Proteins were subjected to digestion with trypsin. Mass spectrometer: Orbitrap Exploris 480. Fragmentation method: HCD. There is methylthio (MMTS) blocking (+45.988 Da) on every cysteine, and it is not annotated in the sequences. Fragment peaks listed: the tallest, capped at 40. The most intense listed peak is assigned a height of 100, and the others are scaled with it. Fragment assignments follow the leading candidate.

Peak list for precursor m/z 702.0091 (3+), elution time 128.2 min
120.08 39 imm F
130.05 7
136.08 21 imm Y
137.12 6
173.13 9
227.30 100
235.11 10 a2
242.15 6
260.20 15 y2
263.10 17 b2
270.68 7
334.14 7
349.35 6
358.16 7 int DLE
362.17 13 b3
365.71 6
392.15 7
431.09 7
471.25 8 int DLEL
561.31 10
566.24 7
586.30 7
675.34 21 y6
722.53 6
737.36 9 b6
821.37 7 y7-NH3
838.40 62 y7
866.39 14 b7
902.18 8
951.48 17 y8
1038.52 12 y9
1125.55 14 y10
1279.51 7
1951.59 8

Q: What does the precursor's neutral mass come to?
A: Applying (m/z − 1.00728) × 3 yields 2103.005 Da.

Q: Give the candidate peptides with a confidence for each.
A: FDVFDLELSSIYDNGELK
Match confidence: 99%